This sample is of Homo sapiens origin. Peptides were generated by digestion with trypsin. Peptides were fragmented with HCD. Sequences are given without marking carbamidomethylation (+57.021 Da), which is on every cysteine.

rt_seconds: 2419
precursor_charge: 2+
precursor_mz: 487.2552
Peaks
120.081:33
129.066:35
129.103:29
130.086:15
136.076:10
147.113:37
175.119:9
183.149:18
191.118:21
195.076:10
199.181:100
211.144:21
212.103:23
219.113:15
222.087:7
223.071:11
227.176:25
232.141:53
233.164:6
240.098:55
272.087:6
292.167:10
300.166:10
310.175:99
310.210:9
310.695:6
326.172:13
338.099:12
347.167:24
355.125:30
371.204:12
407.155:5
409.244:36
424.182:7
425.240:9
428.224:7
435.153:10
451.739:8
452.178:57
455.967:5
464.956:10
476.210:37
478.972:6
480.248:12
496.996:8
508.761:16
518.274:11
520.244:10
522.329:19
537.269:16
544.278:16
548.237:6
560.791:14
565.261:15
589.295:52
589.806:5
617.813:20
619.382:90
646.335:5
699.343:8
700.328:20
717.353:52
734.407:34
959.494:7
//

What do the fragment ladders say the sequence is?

The 2+ precursor ion, m/z 487.2552, has neutral mass 972.496 Da.

Series: y; read from: C-terminus; start: water plus a proton (19.018):
y1 147.113: +128.095 = K
y2 310.175: +163.062 = Y
y3 409.244: +99.069 = V
y4 522.329: +113.085 = L/I
y5 619.382: +97.053 = P
y6 734.407: +115.025 = D
From the last y ion up to MH+: 239.10 = a gap, not read here

Reading from the N-terminal end, the b series starts at a proton (1.007):
b 240.098: +239.091 = a gap, not read here
b 355.125: +115.027 = D
b 452.178: +97.053 = P
b 565.261: +113.083 = L/I
Last b ion to whole peptide (MH+, less water): 390.23 = a gap, not read here

Combined: <gap 239.091>DPLVYK. These steps give only the mass of each gap. Each L may be isoleucine.

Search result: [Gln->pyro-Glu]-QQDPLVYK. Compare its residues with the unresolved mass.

The gap of 239.091 is [Gln->pyro-Glu]-QQ, calculated 239.091.
Total: 972.492 Da calculated, 972.496 Da from the precursor.

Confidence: confident
Annotation:
- y1, 147.113
- y2, 310.175
- y3, 409.244
- y4, 522.329
- y5, 619.382
- y6, 734.407
- b2, 240.098
- b3, 355.125
- b4, 452.178
- b5, 565.261
- y1-H2O, 129.103
- y1-NH3, 130.086
- y2-H2O, 292.167
- b2-H2O, 222.087
- b2-NH3, 223.071
- b3-NH3, 338.099
- b4-NH3, 435.153
- b5-NH3, 548.237
- a2, 212.103
- a4, 424.182
- a5, 537.269
- int PL-CO, 183.149
- int PL, 211.144
- int PLV, 310.210
- int DPL, 326.172
- int DPLV, 425.240
- imm(Y), 136.076